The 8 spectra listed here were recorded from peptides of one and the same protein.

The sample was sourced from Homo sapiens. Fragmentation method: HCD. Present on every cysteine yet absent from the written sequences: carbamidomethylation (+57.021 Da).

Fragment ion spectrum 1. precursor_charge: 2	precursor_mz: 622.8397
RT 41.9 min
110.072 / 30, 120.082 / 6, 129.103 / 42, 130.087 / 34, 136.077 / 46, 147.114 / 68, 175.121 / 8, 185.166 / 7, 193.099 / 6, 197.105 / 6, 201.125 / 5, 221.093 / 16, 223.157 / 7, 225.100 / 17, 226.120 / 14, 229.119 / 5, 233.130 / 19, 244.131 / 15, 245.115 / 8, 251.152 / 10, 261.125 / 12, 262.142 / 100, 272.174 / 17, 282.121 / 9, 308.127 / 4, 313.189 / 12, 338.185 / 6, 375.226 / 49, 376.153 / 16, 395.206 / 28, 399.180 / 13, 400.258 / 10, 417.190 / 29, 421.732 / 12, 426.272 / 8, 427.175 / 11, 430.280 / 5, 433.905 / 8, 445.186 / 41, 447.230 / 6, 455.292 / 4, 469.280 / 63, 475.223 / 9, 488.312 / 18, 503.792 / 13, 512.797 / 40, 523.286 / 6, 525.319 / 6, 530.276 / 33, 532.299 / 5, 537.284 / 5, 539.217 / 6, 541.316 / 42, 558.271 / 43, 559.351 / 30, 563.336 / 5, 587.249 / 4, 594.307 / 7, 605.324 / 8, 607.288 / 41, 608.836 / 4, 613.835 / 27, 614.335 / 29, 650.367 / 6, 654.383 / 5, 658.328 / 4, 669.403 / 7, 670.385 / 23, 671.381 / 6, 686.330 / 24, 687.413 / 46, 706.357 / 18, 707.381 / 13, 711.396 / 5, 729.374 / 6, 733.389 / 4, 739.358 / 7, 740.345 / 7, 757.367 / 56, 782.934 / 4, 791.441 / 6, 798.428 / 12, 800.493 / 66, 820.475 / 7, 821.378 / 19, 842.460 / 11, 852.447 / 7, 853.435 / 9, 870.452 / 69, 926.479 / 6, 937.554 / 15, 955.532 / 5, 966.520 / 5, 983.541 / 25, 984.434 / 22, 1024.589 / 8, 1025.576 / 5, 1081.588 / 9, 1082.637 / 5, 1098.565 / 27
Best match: YGSHIQALLDK (99%)
Fragment assignments: 110.07 [imm H], 129.10 [y1-H2O], 130.09 [y1-NH3], 136.08 [imm Y], 147.11 [y1], 193.10 [a2], 197.11 [internal SH-CO], 201.13 [internal LD-CO], 221.09 [b2], 223.16 [internal HI-CO], 225.10 [internal SH], 229.12 [internal LD], 244.13 [y2-H2O], 245.12 [y2-NH3], 251.15 [internal HI], 262.14 [y2], 282.12 [internal GSH], 308.13 [b3], 313.19 [internal IQA], 338.19 [internal SHI], 375.23 [y3], 395.21 [internal GSHI], 417.19 [a4], 426.27 [internal IQAL], 427.18 [b4-H2O], 445.19 [b4], 469.28 [y8++], 488.31 [y4], 503.79 [y9-H2O++], 512.80 [y9++], 530.28 [a5], 532.30 [y10-H2O++], 558.27 [b5], 559.35 [y5], 613.84 [prec-H2O++], 614.34 [prec-H2O++ M+1], 669.40 [y6-H2O], 670.39 [y6-NH3], 686.33 [b6], 687.41 [y6], 729.37 [a7], 739.36 [b7-H2O], 740.35 [b7-NH3], 757.37 [b7], 800.49 [y7], 842.46 [a8], 852.45 [b8-H2O], 870.45 [b8], 937.55 [y8], 966.52 [b9-NH3], 983.54 [b9], 1024.59 [y9], 1098.57 [b10]

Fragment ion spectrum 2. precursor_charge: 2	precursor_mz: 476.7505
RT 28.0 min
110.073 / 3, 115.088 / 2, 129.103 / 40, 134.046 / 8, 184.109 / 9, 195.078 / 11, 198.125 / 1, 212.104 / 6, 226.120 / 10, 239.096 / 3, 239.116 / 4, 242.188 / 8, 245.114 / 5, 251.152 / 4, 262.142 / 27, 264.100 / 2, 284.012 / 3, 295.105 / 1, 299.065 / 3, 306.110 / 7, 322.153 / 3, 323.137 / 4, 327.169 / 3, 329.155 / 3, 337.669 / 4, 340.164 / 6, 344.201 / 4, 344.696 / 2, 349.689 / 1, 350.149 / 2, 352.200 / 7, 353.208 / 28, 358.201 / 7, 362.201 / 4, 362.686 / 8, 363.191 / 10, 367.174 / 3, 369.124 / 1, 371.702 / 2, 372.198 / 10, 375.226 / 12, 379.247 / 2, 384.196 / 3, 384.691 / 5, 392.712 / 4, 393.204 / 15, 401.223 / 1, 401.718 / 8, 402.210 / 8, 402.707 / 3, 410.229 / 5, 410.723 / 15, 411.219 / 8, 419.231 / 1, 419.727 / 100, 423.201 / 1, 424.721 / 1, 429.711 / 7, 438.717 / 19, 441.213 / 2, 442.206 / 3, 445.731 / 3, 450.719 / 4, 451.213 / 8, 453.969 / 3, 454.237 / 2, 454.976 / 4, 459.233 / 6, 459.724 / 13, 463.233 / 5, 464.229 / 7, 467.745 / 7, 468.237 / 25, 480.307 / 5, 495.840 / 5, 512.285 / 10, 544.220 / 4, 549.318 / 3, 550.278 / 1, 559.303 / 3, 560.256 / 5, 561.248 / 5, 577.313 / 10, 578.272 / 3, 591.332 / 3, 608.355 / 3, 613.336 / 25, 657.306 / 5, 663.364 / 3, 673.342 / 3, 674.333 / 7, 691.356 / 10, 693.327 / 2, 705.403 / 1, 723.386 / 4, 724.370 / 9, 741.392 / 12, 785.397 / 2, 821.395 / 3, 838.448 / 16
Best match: NPQTHLKD (99%)
Fragment assignments: 110.07 [imm H], 134.05 [y1], 184.11 [a2], 195.08 [b2-NH3], 198.13 [internal PQ-CO], 212.10 [b2], 226.12 [internal PQ], 239.12 [internal TH], 242.19 [internal LK], 245.11 [y2-NH3], 251.15 [internal HL], 262.14 [y2], 322.15 [b3-H2O], 323.14 [b3-NH3], 327.17 [internal PQT], 337.67 [b6-NH3++], 340.16 [b3], 352.20 [internal THL], 358.20 [y3-NH3], 362.69 [y6-NH3++], 367.17 [internal QTH], 375.23 [y3], 379.25 [internal HLK], 401.22 [b7-H2O++], 401.72 [b7-NH3++], 410.23 [b7++], 410.72 [y7-H2O++], 419.73 [y7++], 423.20 [b4-H2O], 441.21 [b4], 464.23 [internal PQTH], 467.75 [prec-H2O++], 468.24 [prec-NH3++], 512.29 [y4], 550.28 [a5], 560.26 [b5-H2O], 561.25 [b5-NH3], 577.31 [internal PQTHL], 578.27 [b5], 613.34 [y5], 663.36 [a6], 673.34 [b6-H2O], 674.33 [b6-NH3], 691.36 [b6], 723.39 [y6-H2O], 724.37 [y6-NH3], 741.39 [y6], 838.45 [y7]

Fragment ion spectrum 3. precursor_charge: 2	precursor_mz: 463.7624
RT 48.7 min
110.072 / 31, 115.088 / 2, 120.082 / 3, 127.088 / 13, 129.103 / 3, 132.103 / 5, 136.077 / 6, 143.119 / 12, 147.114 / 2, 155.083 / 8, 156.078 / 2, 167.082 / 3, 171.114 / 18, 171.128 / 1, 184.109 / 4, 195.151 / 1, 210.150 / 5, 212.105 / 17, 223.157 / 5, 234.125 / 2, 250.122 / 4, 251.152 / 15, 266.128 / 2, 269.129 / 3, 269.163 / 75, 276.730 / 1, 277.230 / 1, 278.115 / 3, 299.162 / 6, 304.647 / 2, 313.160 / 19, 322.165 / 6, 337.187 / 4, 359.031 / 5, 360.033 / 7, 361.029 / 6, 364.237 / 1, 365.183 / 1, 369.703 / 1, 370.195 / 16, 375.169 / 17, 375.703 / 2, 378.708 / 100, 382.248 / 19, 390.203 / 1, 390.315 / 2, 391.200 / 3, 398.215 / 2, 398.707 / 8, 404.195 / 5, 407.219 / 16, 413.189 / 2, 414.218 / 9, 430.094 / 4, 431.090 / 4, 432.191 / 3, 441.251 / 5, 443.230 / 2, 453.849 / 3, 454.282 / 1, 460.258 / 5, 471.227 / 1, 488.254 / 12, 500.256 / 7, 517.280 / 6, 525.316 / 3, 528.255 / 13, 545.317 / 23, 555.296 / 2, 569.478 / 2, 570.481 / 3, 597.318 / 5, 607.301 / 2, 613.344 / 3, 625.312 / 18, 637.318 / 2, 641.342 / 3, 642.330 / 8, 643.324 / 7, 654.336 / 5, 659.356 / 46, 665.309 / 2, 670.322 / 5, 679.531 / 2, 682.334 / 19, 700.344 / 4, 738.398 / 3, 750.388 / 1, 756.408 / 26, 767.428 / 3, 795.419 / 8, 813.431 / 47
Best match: LGPNYLHI (99%)
Fragment assignments: 110.07 [imm H], 127.09 [internal GP-CO], 132.10 [y1], 136.08 [imm Y], 143.12 [a2], 155.08 [internal GP], 171.11 [b2], 184.11 [internal PN-CO], 212.11 [internal PN], 250.12 [internal NY-CO], 251.15 [y2-H2O], 269.13 [internal GPN], 269.16 [y2], 278.12 [internal NY], 364.24 [y3-H2O], 365.18 [b4-NH3], 370.20 [y6-NH3++], 375.17 [internal PNY], 378.71 [y6++], 382.25 [y3], 391.20 [internal NYL], 398.22 [b7++], 398.71 [y7-NH3++], 407.22 [y7++], 414.22 [internal YLH], 432.19 [internal GPNY], 488.25 [internal PNYL], 545.32 [y4], 625.31 [internal PNYLH], 642.33 [y5-NH3], 659.36 [y5], 756.41 [y6], 767.43 [a7], 795.42 [b7], 813.43 [y7]

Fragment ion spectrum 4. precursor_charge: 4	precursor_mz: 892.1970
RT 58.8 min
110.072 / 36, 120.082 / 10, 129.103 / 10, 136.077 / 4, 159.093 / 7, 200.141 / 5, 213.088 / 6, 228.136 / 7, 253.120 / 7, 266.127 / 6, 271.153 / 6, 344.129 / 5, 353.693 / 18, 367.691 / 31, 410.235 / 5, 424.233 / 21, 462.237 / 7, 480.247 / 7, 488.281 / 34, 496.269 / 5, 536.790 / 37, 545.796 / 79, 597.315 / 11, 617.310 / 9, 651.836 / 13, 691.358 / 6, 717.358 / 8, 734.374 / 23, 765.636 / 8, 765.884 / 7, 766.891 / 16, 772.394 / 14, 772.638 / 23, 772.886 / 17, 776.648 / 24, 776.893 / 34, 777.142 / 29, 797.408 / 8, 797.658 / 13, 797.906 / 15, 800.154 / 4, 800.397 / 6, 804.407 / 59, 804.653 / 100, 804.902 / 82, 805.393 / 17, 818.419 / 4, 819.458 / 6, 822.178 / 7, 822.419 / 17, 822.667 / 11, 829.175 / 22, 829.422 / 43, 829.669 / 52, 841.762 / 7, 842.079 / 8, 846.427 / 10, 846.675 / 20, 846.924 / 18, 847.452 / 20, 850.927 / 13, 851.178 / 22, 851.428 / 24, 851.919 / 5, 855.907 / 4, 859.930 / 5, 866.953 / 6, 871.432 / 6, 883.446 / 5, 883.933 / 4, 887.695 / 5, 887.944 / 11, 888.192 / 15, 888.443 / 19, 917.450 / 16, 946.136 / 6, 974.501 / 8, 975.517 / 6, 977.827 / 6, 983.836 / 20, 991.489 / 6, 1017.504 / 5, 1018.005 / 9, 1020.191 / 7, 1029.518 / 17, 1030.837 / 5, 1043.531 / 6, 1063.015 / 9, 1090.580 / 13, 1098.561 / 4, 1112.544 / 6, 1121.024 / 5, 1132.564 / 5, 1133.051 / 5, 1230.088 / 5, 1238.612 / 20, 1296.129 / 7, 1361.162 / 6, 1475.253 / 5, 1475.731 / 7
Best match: RNPQTHLKDPDMVWDFWSLRPESLHQVSF (99%)
Fragment assignments: 110.07 [imm H], 120.08 [imm F], 136.08 [b2++], 159.09 [imm W], 253.12 [y2], 271.15 [b2], 344.13 [internal PDM], 367.69 [b6++], 424.23 [b7++], 462.24 [y4-H2O], 480.25 [y4], 488.28 [b8++], 496.27 [b4], 536.79 [b9-H2O++], 545.80 [b9++], 597.32 [b5], 617.31 [y5], 651.84 [b11++], 691.36 [y12-H2O++], 717.36 [b12++], 734.37 [b6], 766.89 [b13++], 800.40 [y7-NH3], 841.76 [b20+++], 847.45 [b7], 850.93 [b14-H2O++], 851.43 [b14-NH3++], 859.93 [b14++], 866.95 [y14++], 887.70 [prec-H2O++++], 887.94 [prec-NH3++++], 888.19 [prec-NH3++++ M+1], 888.44 [prec-NH3++++ M+2], 917.45 [b15++], 946.14 [b23+++], 983.84 [b24+++], 1017.50 [y16++], 1018.01 [y16++ M+1], 1029.52 [b25+++], 1043.53 [y9], 1090.58 [b9], 1132.56 [y18++], 1230.09 [y20-NH3++], 1238.61 [y20++], 1296.13 [y21++], 1475.25 [b24++]

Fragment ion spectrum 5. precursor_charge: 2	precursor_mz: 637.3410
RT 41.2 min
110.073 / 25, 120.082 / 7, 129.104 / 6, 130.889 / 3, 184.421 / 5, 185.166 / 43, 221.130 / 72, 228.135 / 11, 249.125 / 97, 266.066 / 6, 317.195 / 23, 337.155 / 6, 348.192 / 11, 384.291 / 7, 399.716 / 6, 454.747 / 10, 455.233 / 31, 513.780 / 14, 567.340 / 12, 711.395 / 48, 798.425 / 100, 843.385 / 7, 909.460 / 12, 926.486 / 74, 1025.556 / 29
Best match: TFVQSGSHLAAR (99%)
Fragment assignments: 110.07 [imm H], 120.08 [imm F], 221.13 [a2], 228.14 [internal VQ], 249.13 [b2], 317.20 [y3], 348.19 [b3], 399.72 [y8++], 455.23 [y9-NH3++], 567.34 [y5], 711.40 [y7], 798.43 [y8], 909.46 [y9-NH3], 926.49 [y9], 1025.56 [y10]

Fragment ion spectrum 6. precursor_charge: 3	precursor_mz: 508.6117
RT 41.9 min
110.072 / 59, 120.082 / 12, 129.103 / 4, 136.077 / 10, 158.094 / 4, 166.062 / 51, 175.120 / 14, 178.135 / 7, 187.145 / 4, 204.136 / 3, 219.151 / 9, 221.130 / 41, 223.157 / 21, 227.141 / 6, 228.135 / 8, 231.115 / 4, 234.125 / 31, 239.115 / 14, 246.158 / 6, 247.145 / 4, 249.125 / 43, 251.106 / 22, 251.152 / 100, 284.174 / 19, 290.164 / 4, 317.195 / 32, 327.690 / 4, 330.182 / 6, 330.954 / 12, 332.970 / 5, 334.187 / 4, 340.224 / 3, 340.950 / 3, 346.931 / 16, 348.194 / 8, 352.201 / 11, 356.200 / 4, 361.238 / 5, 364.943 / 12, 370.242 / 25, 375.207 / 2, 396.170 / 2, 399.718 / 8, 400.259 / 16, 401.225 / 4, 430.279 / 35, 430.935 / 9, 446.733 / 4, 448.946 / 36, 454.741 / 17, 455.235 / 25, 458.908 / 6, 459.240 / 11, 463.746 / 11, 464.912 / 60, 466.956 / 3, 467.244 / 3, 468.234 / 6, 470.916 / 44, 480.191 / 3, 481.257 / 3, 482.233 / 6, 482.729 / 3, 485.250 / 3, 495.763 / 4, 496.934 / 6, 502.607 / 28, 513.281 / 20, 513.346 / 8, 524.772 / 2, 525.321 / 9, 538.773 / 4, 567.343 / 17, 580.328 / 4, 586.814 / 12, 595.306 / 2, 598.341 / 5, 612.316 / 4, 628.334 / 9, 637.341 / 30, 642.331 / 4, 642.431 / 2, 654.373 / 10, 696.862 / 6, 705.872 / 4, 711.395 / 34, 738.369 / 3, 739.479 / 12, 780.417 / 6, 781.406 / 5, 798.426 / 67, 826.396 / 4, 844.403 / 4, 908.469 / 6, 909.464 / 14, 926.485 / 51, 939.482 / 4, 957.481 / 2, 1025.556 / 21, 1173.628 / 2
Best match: IHTFVQSGSHLAAR (99%)
Fragment assignments: 110.07 [imm H], 120.08 [imm F], 158.09 [y1-NH3], 175.12 [y1], 219.15 [internal FV-CO], 221.13 [internal TF-CO], 223.16 [a2], 228.14 [internal VQ], 231.12 [internal TF-H2O], 239.12 [internal HT], 246.16 [y2], 247.15 [internal FV], 249.13 [internal TF], 251.15 [b2], 284.17 [y5++], 317.20 [y3], 327.69 [y6++], 330.18 [internal TFV-H2O], 334.19 [b3-H2O], 348.19 [internal TFV], 352.20 [b3], 356.20 [y7++], 375.21 [internal FVQ], 399.72 [y8++], 430.28 [y4], 454.74 [y9-H2O++], 455.24 [y9-NH3++], 463.75 [y9++], 470.92 [y13+++], 481.26 [b4-H2O], 485.25 [internal HTFV], 502.61 [prec-H2O+++], 513.28 [y10++], 538.77 [b10-H2O++], 567.34 [y5], 580.33 [b5-H2O], 586.81 [y11++], 598.34 [b5], 628.33 [y12-H2O++], 637.34 [y12++], 654.37 [y6], 696.86 [y13-H2O++], 705.87 [y13++], 711.40 [y7], 780.42 [y8-H2O], 781.41 [y8-NH3], 798.43 [y8], 908.47 [y9-H2O], 909.46 [y9-NH3], 926.49 [y9], 939.48 [b9-H2O], 957.48 [b9], 1025.56 [y10]

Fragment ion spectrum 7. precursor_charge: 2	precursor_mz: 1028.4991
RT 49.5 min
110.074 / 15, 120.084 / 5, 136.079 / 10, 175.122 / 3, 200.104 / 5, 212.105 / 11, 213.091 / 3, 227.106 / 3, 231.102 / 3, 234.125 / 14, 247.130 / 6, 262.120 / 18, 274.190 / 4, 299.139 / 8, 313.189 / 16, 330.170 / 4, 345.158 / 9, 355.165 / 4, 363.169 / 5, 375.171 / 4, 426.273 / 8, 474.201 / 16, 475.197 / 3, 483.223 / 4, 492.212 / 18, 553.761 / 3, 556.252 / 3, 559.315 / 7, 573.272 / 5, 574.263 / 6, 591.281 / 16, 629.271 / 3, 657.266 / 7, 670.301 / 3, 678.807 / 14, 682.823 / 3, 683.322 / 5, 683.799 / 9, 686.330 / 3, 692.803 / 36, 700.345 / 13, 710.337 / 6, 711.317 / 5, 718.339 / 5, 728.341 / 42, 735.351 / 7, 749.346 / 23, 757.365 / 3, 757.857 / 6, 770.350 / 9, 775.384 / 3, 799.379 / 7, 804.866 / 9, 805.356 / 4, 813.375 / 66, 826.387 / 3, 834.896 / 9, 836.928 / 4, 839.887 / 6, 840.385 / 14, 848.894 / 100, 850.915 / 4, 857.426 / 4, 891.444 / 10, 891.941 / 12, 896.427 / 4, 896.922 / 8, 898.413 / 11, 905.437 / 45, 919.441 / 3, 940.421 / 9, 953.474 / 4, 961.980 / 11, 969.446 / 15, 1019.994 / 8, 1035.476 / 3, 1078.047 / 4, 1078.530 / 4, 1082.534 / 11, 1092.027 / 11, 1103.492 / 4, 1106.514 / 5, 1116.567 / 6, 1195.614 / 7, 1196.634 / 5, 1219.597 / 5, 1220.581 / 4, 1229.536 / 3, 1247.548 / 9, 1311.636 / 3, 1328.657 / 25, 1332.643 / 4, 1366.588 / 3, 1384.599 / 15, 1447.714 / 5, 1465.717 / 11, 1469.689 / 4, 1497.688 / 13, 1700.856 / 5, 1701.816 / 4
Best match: NFTEVHPDYGSHIQALLD (99%)
Fragment assignments: 110.07 [imm H], 120.08 [imm F], 136.08 [imm Y], 200.10 [internal QA], 234.13 [a2], 247.13 [y2], 262.12 [b2], 313.19 [internal IQA], 330.17 [internal TEV], 345.16 [b3-H2O], 363.17 [b3], 426.27 [internal IQAL], 474.20 [b4-H2O], 492.21 [b4], 559.32 [y5], 573.27 [b5-H2O], 591.28 [b5], 657.27 [internal PDYGSH], 683.80 [b12-H2O++], 692.80 [b12++], 700.35 [a6], 710.34 [b6-H2O], 711.32 [b6-NH3], 728.34 [b6], 749.35 [b13++], 804.87 [b14-NH3++], 813.38 [b14++], 839.89 [b15-H2O++], 840.39 [b15-NH3++], 848.89 [b15++], 896.43 [b16-H2O++], 896.92 [b16-NH3++], 905.44 [b16++], 940.42 [b8], 953.47 [b17-NH3++], 961.98 [b17++], 1019.99 [prec-NH3++], 1103.49 [b9], 1116.57 [y10], 1229.54 [b11-H2O], 1247.55 [b11], 1311.64 [y12-NH3], 1328.66 [y12], 1366.59 [b12-H2O], 1384.60 [b12], 1447.71 [y13-H2O], 1465.72 [y13], 1469.69 [a13], 1497.69 [b13]

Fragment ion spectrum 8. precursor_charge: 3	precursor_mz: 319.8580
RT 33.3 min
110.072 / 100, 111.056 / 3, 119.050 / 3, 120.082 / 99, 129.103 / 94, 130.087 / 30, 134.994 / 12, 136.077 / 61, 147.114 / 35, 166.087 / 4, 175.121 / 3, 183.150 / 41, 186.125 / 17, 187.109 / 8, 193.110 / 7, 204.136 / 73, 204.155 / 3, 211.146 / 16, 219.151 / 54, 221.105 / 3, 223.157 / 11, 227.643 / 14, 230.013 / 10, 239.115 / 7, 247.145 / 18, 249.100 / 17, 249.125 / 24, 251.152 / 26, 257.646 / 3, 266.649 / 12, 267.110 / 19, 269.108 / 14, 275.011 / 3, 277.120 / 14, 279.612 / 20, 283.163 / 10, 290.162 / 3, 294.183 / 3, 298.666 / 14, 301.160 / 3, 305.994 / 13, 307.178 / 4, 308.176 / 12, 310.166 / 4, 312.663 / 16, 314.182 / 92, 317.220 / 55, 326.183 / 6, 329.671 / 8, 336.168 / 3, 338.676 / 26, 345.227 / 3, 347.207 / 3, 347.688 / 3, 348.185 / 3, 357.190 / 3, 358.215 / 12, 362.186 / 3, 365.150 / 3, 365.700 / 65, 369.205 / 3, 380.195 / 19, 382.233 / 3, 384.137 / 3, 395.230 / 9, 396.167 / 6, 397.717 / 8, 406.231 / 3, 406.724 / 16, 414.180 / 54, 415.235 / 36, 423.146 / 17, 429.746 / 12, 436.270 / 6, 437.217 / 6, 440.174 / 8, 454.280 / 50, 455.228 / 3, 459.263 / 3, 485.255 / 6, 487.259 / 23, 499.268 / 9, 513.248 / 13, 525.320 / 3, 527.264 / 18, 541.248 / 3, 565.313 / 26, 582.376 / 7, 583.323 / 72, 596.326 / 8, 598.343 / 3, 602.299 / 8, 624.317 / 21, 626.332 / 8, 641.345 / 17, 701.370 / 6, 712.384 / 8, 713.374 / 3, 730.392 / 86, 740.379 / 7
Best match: KVFEHIGK (99%)
Fragment assignments: 110.07 [imm H], 120.08 [imm F], 129.10 [y1-H2O], 130.09 [y1-NH3], 147.11 [y1], 186.13 [y2-H2O], 187.11 [y2-NH3], 204.14 [y2], 211.15 [b2-NH3], 219.15 [internal VF-CO], 223.16 [internal HI-CO], 227.64 [y4++], 239.12 [internal EH-CO], 247.15 [internal VF], 249.10 [internal EH-H2O], 249.13 [internal FE-CO], 251.15 [internal HI], 267.11 [internal EH], 277.12 [internal FE], 283.16 [y5-H2O++], 308.18 [internal HIG], 312.66 [b5-NH3++], 314.18 [prec-NH3+++], 317.22 [y3], 357.19 [y6-NH3++], 358.22 [b3-NH3], 362.19 [internal EHI-H2O], 365.70 [y6++], 369.21 [b6-NH3++], 380.20 [internal EHI], 396.17 [internal FEH-H2O], 397.72 [b7-NH3++], 406.23 [b7++], 406.72 [y7-NH3++], 414.18 [internal FEH], 415.24 [y7++], 436.27 [y4-H2O], 437.22 [internal EHIG], 454.28 [y4], 487.26 [b4-NH3], 513.25 [internal VFEH], 527.26 [internal FEHI], 565.31 [y5-H2O], 583.32 [y5], 624.32 [b5-NH3], 641.35 [b5], 712.38 [y6-H2O], 730.39 [y6]

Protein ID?
Catalase (CAT, P04040).

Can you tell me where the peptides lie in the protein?
KVFEHIGK (98-105), RNPQTHLKDPDMVWDFWSLRPESLHQVSF (170-198), NPQTHLKD (171-178), LGPNYLHI (366-373), NFTEVHPDYGSHIQALLD (481-498), YGSHIQALLDK (489-499), IHTFVQSGSHLAAR (509-522), TFVQSGSHLAAR (511-522).

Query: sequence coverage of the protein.
78 of 527 residues; coverage 15%.